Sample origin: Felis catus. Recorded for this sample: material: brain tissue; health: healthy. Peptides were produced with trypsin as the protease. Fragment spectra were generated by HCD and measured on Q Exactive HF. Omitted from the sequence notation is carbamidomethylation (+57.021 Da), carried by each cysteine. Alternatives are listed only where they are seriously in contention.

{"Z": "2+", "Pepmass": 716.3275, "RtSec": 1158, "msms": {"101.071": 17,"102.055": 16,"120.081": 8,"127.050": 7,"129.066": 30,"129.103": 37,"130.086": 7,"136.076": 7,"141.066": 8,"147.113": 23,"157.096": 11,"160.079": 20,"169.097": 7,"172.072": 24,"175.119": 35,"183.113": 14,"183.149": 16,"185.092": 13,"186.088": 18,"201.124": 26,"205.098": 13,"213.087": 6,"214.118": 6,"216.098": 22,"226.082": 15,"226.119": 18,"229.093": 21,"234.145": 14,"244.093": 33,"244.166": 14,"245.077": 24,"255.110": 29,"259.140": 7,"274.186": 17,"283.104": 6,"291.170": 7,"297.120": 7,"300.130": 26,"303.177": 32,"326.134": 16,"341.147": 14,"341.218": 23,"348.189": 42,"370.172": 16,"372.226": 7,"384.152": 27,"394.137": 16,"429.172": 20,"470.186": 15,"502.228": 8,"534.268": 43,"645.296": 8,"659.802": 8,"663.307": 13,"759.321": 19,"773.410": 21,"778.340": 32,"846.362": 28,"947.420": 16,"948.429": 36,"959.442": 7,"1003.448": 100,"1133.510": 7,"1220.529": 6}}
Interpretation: AGGNEPQDEWGGSK (good)
Modifications: none
Calculated mass: 1430.6062 Da
Matched intensity: 43%
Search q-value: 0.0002
Source protein: Protein phosphatase 1 regulatory subunit 9A (PPP1R9A, A0ABI7WBC6)
Species: Felis catus
Measured neutral mass: 1430.640 Da
Ion assignments: 147.11 is y1, 234.15 is y2, 291.17 is y3, 348.19 is y4, 534.27 is y5, 663.31 is y6, 778.34 is y7, 1003.45 is y9, 502.23 is y9++, 129.07 is b2, 186.09 is b3, 300.13 is b4, 429.17 is b5, 129.10 is y1-H2O, 130.09 is y1-NH3, 645.30 is y6-H2O, 283.10 is b4-NH3, 101.07 is a2, 229.09 is internal GGN, 341.15 is internal NEP, 470.19 is internal EPQD, 102.06 is imm(E)